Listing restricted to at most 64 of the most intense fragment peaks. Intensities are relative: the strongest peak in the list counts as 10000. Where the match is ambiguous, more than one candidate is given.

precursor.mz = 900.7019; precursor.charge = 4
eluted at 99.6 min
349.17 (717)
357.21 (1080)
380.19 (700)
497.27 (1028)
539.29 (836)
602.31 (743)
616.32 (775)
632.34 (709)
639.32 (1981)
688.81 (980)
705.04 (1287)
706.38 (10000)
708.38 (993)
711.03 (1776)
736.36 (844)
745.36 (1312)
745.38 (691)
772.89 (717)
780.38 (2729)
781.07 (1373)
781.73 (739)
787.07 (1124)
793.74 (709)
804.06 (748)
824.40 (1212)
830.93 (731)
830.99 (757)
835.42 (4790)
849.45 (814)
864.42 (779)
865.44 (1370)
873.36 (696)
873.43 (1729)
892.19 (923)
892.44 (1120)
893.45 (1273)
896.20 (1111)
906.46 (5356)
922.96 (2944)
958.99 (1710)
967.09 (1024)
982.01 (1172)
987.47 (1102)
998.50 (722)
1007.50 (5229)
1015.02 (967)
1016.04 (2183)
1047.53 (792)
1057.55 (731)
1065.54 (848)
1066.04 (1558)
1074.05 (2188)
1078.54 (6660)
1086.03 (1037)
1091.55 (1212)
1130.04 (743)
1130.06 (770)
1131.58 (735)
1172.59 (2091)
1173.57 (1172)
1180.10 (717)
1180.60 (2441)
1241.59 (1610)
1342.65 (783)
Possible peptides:
- VKVENHYDFQDIASVVALTQTYATAEPFIDSK (90%)
Formula: C163H247N39O53 | Bond coverage: 14 of 31 | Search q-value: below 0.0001 | Protein match: Synapsin-2 (SYN2, Q92777) | Protein positions: 280-311 | Organism: Homo sapiens
Ions assigned: {"349.17": "y3", "357.21": "KVE internal", "639.32": "b17+++", "706.38": "y6", "780.38": "b13++", "787.07": "b21+++", "835.42": "y7", "864.42": "b15-H2O++", "873.43": "b15++", "896.20": "p-H2O++++", "906.46": "y8", "922.96": "b16++", "1007.50": "y9", "1015.02": "b18++", "1047.53": "y20-H2O++", "1065.54": "b19++", "1066.04": "b19++ 13C", "1078.54": "y10", "1180.10": "b21++", "1241.59": "y11", "1342.65": "y12"}

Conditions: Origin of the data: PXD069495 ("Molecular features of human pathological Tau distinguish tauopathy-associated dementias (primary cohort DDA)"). Taxon: Homo sapiens. Cortex homogenised, sarkosyl-insoluble fraction isolated by ultracentrifugation, FASP trypsin digestion with acrylamide alkylation, C18 desalting; nanoElute C18 90 min gradient on timsTOF Pro in DDA-PASEF mode. The sample: material: cerebral cortex; clinical group: Alzheimer disease; extract: sarkosyl-insoluble fraction. The sample was digested using trypsin. Mass spectrometer: timsTOF Pro.